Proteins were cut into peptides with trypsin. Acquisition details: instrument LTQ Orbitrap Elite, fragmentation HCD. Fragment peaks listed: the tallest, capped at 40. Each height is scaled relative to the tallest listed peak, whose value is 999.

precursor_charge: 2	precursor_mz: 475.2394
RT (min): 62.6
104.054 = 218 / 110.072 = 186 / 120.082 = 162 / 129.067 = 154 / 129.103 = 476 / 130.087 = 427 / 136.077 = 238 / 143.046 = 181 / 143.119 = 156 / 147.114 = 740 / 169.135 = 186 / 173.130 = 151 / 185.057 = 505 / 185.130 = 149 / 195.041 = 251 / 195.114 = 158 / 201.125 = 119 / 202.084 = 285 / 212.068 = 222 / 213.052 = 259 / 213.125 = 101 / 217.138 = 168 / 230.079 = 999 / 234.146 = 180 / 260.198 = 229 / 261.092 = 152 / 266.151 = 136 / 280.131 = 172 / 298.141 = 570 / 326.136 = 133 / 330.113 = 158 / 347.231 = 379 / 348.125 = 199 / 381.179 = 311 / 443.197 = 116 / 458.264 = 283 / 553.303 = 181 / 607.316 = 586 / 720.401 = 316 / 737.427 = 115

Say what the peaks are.
147.114 = y1, 260.198 = y2, 347.231 = y3, 607.316 = y5, 720.401 = y6, 230.079 = b2, 129.103 = y1-H2O, 130.087 = y1-NH3, 458.264 = y4-H2O, 212.068 = b2-H2O, 213.052 = b2-NH3, 326.136 = b3-NH3, 202.084 = a2, 173.130 = int. SI-CO, 201.125 = int. SI, 261.092 = int. ME, 330.113 = int. MES-H2O, 348.125 = int. MES, 104.054 = imm(M)

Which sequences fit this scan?
DNLMESIK [firm, 99%]

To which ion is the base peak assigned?
The m/z 230.079 peak is b2, meaning the first 2 residues (DN), charge 1+.

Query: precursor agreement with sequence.
That is an error of +5.9 ppm, since the calculated m/z is 475.2366.

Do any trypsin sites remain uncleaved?
No missed cleavages.

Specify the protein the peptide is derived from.
Large ribosomal subunit protein uL4m (YML6, A0A1D8PQQ9), residues 210 to 217.